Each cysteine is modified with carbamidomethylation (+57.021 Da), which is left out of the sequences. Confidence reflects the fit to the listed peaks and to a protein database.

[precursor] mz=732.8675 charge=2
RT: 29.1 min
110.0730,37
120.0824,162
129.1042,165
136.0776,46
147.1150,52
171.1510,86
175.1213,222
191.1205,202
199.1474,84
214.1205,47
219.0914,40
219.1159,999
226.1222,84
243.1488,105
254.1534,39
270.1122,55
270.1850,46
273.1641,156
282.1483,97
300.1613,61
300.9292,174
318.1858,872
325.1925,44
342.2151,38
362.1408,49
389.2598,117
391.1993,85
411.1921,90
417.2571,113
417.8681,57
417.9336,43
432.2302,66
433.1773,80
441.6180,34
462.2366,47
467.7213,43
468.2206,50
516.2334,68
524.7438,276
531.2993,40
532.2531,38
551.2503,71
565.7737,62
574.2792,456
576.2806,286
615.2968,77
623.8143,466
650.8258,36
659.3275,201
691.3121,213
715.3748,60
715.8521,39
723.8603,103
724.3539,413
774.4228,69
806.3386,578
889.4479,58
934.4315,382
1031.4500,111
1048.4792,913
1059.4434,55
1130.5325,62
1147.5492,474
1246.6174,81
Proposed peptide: FAVVNKDDNASER
Probability correct: 0.99
Modified residues: none
Calculated monoisotopic mass: 1463.7005 Da
Share of listed intensity explained: 83%
Cleavages seen: 11 of 12
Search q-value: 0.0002
Protein: UDP-N-acetylmuramoyl-L-alanyl-D-glutamate--2,6-diaminopimelate ligase (murE, A0A1D2LWG4)
Precursor neutral mass: 1463.720 Da
Peak assignments: 120.08: Imm-F | 171.15: internal VV-CO | 175.12: y1 | 191.12: a2 | 199.15: internal VV | 214.12: internal VN | 219.12: b2 | 243.15: internal NK | 270.19: internal AVV | 318.19: b3 | 342.22: internal VNK | 389.26: a4 | 391.20: y3 | 417.26: b4 | 462.24: y4 | 467.72: y8++ | 468.22: y8++ isotope | 516.23: y9-NH3++ | 524.74: y9++ | 531.30: b5 | 574.28: y10++ | 576.28: y5 | 615.30: y11-NH3++ | 623.81: y11++ | 659.33: y12++ | 691.31: y6 | 723.86: parent-H2O++ | 724.35: parent-NH3++ | 774.42: b7 | 806.34: y7 | 889.45: b8 | 934.43: y8 | 1031.45: y9-NH3 | 1048.48: y9 | 1130.53: y10-NH3 | 1147.55: y10 | 1246.62: y11

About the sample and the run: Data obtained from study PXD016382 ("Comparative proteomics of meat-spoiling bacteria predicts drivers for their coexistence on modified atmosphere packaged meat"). Conditions of this sample: material: bacterial cells; medium: meat simulation medium; time: exponential growth phase. Digestion: trypsin. Mass spectrometer: Q Exactive HF-X. Fragmentation method: HCD.